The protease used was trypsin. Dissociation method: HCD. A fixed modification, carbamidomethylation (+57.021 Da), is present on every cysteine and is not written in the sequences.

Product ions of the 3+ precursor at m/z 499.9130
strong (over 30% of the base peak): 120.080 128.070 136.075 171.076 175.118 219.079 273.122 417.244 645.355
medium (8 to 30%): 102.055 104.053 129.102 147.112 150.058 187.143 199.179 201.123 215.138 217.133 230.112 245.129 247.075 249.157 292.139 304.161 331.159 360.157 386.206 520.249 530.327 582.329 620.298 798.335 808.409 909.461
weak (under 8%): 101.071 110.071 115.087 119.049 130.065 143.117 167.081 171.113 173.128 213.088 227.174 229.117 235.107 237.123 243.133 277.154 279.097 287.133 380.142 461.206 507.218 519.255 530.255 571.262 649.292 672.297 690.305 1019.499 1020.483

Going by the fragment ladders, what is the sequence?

The precursor m/z of 499.9130 at charge 3+ translates to a neutral mass of 1496.717 Da.

Start at 19.018 (water plus a proton) and follow the y series from the C-terminus:
y1 175.118: +156.100 = R
y2 304.161: +129.043 = E
y3 417.244: +113.083 = L/I
y4 530.327: +113.083 = L/I
y5 645.355: +115.028 = D
y6 808.409: +163.054 = Y
y7 909.461: +101.052 = T
Intact peptide (MH+) less the final y ion: 588.26 = an unresolved gap

b-ion ladder, read starting at the N-terminus, from a single proton (1.007):
b2 247.075: +246.068 = maybe D + M; order not shown
b3 360.157: +113.082 = L/I
b4 461.206: +101.049 = T
b6 690.305: +229.099 = maybe Q + T; order not shown

Joining the ladders at b 461.206 and y 909.461: 128.06 = Q

Together the steps give <gap 246.068>LTQTYDLLER, with each open stretch written as its mass. Read L as L or I.

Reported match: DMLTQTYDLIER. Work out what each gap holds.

The gap of 246.068 is DM, calculated 246.067.
The whole peptide comes to 1496.718 Da, against 1496.717 measured.

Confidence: 0.99
Annotated peaks: 136.075 = imm Y, 645.355 = y5+, 219.079 = a2+, 417.244 = y3+, 175.118 = y1+, 530.327 = y4+, 201.123 = int DL-CO, 304.161 = y2+, 247.075 = b2+, 102.055 = imm E, 245.129 = int ML, 104.053 = imm M, 808.409 = y6+, 909.461 = y7+, 230.112 = int TQ, 215.138 = int LT, 199.179 = int LI-CO, 187.143 = int LT-CO, 331.159 = int TQT, 360.157 = b3+, 229.117 = int DL, 287.133 = y2-NH3+, 461.206 = b4+, 672.297 = b6-H2O+, 1019.499 = y8-H2O+, 690.305 = b6+, 243.133 = int IE, 279.097 = int YD, 227.174 = int LI, 101.071 = imm Q, 571.262 = b5-H2O+, 380.142 = int TYD, 1020.483 = y8-NH3+